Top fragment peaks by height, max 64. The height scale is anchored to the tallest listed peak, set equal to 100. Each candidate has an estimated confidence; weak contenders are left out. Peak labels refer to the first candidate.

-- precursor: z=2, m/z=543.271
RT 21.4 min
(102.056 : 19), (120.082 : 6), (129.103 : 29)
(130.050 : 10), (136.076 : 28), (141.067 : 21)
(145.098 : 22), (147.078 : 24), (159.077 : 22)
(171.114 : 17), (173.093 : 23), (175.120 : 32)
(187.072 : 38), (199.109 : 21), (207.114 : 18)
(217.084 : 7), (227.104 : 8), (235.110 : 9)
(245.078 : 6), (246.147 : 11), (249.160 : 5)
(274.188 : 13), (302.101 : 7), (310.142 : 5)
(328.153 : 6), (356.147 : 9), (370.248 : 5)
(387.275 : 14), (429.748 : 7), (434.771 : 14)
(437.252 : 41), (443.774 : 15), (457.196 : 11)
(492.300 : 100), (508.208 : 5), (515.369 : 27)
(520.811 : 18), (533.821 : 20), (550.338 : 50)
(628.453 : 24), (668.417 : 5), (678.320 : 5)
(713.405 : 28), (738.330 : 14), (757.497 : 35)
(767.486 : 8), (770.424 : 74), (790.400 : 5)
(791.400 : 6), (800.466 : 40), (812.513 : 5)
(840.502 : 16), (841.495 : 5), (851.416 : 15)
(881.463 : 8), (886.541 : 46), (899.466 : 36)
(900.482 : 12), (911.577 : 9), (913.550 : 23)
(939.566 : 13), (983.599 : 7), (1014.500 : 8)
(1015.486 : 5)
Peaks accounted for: 770.424 y6, 550.338 y4, 437.252 y3, 187.072 b2, 899.466 y7, 175.120 y1, 713.405 y5, 136.076 immonium Y, 159.077 a2, 102.056 immonium E, 274.188 y2, 881.463 y7-18, 1014.500 y8, 302.101 int DEG
Candidate sequences:
- ADEGYIYVR, probability 99%
Modified residues: none | Formula: C49H72N12O16 | Theoretical neutral mass: 1084.5189 Da | Termini: one end was not made by the enzyme | Residues the ladder does not order: none

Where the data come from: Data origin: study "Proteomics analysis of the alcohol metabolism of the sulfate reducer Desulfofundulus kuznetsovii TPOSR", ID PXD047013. The sample derives from Desulfofundulus sp. TPOSR. Conditions of this sample: strain: TPOSR (DSM 110707); genome: GCF_011393055.1; material: cells; treatment: methanol (20 mM) as electron donor; time: mid-exponential phase. The protease here was trypsin. Spectra were recorded on Orbitrap Exploris 480 using HCD fragmentation.